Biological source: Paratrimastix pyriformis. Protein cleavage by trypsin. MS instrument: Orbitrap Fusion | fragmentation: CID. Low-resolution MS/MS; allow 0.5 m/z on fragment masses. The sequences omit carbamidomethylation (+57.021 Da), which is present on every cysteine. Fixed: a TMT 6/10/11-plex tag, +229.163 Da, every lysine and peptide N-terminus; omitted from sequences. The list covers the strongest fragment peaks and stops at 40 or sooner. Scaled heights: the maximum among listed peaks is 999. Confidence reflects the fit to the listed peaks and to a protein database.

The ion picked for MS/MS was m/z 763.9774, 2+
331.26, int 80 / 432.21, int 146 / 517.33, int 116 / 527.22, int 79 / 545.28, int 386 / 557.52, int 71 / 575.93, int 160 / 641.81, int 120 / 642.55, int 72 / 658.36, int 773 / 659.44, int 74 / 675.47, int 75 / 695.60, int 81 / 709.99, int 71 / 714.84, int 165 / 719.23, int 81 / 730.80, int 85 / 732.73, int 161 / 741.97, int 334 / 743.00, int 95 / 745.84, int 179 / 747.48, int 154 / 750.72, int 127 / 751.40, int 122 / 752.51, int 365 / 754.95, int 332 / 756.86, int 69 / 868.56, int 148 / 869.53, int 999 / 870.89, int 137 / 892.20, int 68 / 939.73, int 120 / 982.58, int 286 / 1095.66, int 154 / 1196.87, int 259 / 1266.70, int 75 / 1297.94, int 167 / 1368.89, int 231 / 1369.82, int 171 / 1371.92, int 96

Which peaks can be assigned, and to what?
y8 = 869.53; y9 = 982.58; y10 = 1095.66; y11 = 1196.87; b1 = 331.26; b2 = 432.21; b3 = 545.28; b4 = 658.36; b6 = 868.56; b7 = 939.73; b3-H2O = 527.22; a3 = 517.33; p-H2O²⁺ = 754.95

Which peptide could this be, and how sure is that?
TTLLPLAQTALR
Assignment confidence: 0.99

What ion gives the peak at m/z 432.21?
m/z: 432.21 | Ion: b2 | Description: the first 2 residues (TT), charge 1+